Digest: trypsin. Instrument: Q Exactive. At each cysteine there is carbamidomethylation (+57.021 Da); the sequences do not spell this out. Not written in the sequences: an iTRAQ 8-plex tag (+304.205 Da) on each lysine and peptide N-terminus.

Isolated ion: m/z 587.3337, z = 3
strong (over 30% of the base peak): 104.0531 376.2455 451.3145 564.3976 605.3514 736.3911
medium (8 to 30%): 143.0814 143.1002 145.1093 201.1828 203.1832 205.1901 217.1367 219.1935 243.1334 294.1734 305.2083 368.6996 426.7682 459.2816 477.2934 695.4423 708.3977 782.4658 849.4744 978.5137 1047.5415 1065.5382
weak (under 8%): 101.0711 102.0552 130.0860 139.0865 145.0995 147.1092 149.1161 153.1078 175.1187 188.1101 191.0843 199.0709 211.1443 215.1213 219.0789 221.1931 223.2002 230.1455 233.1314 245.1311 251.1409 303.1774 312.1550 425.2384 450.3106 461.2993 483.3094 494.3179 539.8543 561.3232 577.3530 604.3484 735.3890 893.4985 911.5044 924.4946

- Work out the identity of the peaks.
  y1: 451.3145
y2: 564.3976
y3: 695.4423
y4: 782.4658
y5: 911.5044
b1: 376.2455
b2: 477.2934
b3: 605.3514
b4: 736.3911
b5: 849.4744
b6: 978.5137
b7: 1065.5382
y5-18: 893.4985
b2-18: 459.2816
b7-18: 1047.5415
a3: 577.3530
a4: 708.3977
int. SM-28: 191.0843
int. ML-28: 217.1367
int. SM: 219.0789
int. LE: 243.1334
int. ML: 245.1311
Q immonium: 101.0711
E immonium: 102.0552
M immonium: 104.0531
tag ion: 305.2083

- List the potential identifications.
  1. ATQMLESMIK [high]

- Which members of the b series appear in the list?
  b1, b2, b3, b4, b5, b6 and b7.

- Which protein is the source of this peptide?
  Pyruvate kinase (PK-like, A0A126FC30), residues 328 to 337; it is shared, with other genes numbering 1.

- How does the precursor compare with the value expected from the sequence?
  -2.3 ppm, based on a calculated m/z of 587.3351.